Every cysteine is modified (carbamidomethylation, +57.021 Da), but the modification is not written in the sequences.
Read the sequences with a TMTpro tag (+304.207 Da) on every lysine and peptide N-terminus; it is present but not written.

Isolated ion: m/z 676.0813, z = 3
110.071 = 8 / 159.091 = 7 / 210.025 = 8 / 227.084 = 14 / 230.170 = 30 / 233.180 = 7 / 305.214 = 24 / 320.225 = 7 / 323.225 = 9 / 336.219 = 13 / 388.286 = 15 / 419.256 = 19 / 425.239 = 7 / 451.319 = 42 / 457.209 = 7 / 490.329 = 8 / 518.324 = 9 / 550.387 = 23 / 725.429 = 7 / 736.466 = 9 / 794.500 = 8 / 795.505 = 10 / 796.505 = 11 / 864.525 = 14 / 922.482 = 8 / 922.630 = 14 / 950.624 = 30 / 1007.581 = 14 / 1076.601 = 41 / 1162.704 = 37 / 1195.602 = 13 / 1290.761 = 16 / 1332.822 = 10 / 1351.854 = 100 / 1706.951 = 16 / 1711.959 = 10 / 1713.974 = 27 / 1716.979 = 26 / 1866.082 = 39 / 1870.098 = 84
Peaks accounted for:
mz,ion
451.319,y1 +K
550.387,y2 +V
736.466,y3 +W
864.525,y4 +Q
1076.601,y6 +PD
419.256,b1 +N
518.324,b2 +V
950.624,b3 +K
1162.704,b5 +PD
1290.761,b6 +Q
490.329,a2
922.630,a3
159.091,imm W
305.214,tag ion
Peptide: NVKPDQWVK
Confidence: 0.99
Formula: C75[13C]21H155N17[15N]6O23
Theoretical neutral mass: 2025.2193 Da
Mass error: +1.4 ppm
Matched intensity: 36%
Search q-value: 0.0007
Measured neutral mass: 2025.222 Da
Order not fixed by the main ion series: P4-D5

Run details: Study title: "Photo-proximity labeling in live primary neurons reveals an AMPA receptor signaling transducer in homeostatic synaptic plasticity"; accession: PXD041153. The sample comes from Rattus norvegicus. Conditions of this sample: material: primary neurons. Cleavage enzyme: trypsin. For these measurements the instrument was Orbitrap Exploris 480. Note that fragments of known charge are reported as if singly charged.